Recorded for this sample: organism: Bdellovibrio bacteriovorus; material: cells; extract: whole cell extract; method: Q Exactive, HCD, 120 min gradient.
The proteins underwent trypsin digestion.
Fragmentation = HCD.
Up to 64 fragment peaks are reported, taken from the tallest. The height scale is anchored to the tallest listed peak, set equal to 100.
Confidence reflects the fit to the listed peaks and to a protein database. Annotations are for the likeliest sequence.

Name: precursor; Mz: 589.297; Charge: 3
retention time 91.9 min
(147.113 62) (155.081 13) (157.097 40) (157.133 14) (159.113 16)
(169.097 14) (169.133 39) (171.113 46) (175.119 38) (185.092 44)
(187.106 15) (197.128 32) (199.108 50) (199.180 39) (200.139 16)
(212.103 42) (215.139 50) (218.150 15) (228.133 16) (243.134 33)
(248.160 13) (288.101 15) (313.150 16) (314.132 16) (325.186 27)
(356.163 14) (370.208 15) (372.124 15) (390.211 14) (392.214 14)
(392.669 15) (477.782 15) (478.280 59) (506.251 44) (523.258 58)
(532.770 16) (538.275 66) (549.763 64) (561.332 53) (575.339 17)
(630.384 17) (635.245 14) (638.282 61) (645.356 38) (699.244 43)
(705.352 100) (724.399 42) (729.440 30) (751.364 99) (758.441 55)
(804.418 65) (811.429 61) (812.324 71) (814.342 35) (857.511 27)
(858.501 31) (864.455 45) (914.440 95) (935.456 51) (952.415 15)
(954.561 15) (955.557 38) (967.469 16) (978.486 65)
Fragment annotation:
y(1)+: 147.113
y(6)+: 645.356
y(7)+: 758.441
y(8)+: 857.511
y(9)+: 954.561
y(9)++: 477.782
b(6)+: 699.244
b(7)+: 812.324
b(6)-CH4SO+: 635.245
Rank 1: SM[Oxidation]HPDDIPVLNAAIEK
Estimated probability: 90%
Molecular formula: C76H124N20O26S
Explained intensity: 15%
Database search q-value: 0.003
Protein: histidine kinase (B9G79_10630, A0A1Z3N946)
Residues: 63-78
Taxon: Bdellovibrio bacteriovorus
Stretches of unproven order: S1-D6, N11-E15